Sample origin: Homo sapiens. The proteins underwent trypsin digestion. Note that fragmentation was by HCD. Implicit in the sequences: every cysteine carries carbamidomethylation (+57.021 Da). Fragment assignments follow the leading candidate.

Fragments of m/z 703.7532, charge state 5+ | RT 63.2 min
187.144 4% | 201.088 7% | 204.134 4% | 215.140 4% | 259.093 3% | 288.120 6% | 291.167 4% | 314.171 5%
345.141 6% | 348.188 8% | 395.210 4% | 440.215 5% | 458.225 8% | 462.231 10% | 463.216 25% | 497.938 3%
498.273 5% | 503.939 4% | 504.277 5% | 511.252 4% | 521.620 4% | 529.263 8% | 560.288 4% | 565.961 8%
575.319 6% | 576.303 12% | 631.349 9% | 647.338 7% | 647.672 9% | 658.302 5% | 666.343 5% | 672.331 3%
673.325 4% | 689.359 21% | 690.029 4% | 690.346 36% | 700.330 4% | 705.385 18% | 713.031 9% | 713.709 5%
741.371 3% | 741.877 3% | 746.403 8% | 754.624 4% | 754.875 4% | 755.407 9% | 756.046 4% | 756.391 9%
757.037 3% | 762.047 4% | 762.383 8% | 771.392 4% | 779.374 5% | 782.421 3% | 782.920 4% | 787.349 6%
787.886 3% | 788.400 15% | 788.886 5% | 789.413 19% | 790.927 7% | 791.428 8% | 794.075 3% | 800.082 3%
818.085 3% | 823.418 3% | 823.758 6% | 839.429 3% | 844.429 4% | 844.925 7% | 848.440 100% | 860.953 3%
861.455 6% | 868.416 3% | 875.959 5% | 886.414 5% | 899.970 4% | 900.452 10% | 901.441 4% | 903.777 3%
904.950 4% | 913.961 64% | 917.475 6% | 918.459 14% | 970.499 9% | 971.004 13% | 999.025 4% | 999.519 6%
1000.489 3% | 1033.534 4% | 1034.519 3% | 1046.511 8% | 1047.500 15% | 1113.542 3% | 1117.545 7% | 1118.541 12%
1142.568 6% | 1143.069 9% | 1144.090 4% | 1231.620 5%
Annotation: y2 +GK at 204.134, y3 +S at 291.167, y4 +G at 348.188, y5 +N(+0.98) at 463.216, y6 +L at 576.303, y7 +N at 690.346, y8 +V at 789.413, y8^2+ at 395.210, y9 +E at 918.459, y10 +E at 1047.500, y11 +A at 1118.541, y12 +L at 1231.620, y17^2+ at 844.925, b2 +TI at 215.140, b12^2+ at 631.349, b14^2+ +FT at 755.407, b14^3+ at 503.939, b15^2+ +A at 790.927, b16^2+ +D at 848.440, b16^3+ at 565.961, b17^2+ +M at 913.961, b18^2+ +L at 970.499, b18^3+ at 647.338, b19^2+ +G at 999.025, b19^3+ at 666.343, b22^2+ +SAE at 1142.568, b22^3+ at 762.047, b24^3+ +LA at 823.418, y7-18 at 672.331, y7-17 at 673.325, y8-18 at 771.392, y9-18 at 900.452, y9-17 at 901.441, y16-18^2+ at 779.374, b14-18^2+ at 746.403, b15-17^2+ at 782.421, b16-18^2+ at 839.429, b17-18^2+ at 904.950, b20-18^2+ at 1033.534, a2 at 187.144, int AE at 201.088, int EE at 259.093, int TAD at 288.120, int AEL at 314.171, int GSAE at 345.141, b14^3+ iso1 at 504.277, b18^3+ iso1 at 647.672, b22^3+ iso1 at 762.383, b15-17^2+ iso1 at 782.920, b15^2+ iso1 at 791.428, b24^3+ iso1 at 823.758, b18^2+ iso1 at 971.004, b19^2+ iso1 at 999.519, b22^2+ iso1 at 1143.069
Leading candidate: TIGTKPVAHIDQFTADMLGSAELAEEVNLN(+0.98)GSGK
Assignment confidence: strong, 95%
Modifications: deamidation on N30 | Matched intensity: 68% | Backbone bonds with an ion: 19 of 33 | Protein: T-complex protein 1 subunit delta (CCT4, P50991) | Neutral mass: 3513.730 Da | Stretches of unproven order: T1-I2, G3-Q12, F13-T14, S20-E22, G33-K34